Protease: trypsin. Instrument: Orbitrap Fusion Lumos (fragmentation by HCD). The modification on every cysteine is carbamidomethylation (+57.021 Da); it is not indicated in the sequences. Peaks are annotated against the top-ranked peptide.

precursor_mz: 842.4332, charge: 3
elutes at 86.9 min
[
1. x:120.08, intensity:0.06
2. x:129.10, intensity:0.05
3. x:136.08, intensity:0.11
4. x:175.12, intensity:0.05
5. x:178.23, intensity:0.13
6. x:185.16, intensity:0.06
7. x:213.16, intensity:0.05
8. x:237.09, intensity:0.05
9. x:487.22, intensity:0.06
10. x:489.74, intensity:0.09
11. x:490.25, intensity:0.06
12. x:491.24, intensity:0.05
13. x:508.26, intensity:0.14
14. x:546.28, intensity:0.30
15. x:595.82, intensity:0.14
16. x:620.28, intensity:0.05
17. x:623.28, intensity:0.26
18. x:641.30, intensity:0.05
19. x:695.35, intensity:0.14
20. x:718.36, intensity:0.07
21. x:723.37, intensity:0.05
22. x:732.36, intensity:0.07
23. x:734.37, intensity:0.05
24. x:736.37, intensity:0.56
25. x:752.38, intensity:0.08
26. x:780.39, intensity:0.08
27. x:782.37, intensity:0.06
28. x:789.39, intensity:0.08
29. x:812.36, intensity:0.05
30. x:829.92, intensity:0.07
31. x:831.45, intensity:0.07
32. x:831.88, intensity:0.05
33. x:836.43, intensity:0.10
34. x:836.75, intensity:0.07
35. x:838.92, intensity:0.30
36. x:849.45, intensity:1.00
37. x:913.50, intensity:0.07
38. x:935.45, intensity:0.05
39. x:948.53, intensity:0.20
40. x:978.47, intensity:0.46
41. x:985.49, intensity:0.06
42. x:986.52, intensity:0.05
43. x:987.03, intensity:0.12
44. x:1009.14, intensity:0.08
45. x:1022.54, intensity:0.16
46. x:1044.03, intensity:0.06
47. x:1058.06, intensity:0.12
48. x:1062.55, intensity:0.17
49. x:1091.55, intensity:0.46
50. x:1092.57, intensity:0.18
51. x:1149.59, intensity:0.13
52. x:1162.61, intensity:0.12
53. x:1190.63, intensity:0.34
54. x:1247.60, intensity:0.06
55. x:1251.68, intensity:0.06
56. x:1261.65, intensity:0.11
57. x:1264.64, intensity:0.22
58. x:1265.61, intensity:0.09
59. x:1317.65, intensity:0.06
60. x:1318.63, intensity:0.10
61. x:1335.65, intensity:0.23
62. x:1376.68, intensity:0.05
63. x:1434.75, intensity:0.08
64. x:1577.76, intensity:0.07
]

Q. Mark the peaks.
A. 175.12 y(1), 508.26 y(4), 623.28 y(5), 736.37 y(6), 849.45 y(7), 948.53 y(8), 1062.55 y(9), 1149.59 y(10), 1264.64 y(11), 1335.65 y(12), 1434.75 y(13), 695.35 b(5), 752.38 b(6), 978.47 b(8), 489.74 b(8)^2+, 1091.55 b(9), 546.28 b(9)^2+, 1190.63 b(10), 595.82 b(10)^2+, 1261.65 b(11), 1376.68 b(12), 732.36 b(13)^2+, 1577.76 b(14), 789.39 b(14)^2+, 838.92 b(15)^2+, 490.25 y(4)-H2O, 718.36 y(6)-H2O, 831.45 y(7)-H2O, 1247.60 y(11)-NH3, 1317.65 y(12)-H2O, 1318.63 y(12)-NH3, 120.08 b(2)-NH3^2+, 734.37 b(6)-H2O, 723.37 b(13)-H2O^2+, 780.39 b(14)-H2O^2+, 829.92 b(15)-H2O^2+, 836.43 precursor-H2O^3+, 836.75 precursor-NH3^3+, 185.16 internal LV-CO, 213.16 internal LV, 136.08 imm. Y

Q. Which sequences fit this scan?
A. VRFYEGPELVADSNVILDTTMR
Confidence: 99%

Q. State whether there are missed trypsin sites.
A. 1 found, after R2.

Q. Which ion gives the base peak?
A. The peak at m/z 849.45 comes from y(7), that is, the last 7 residues (ILDTTMR), charge 1+.

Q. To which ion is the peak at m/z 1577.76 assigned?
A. At m/z 1577.76: b(14), corresponding to the first 14 residues (VRFYEGPELVADSN), charge 1+.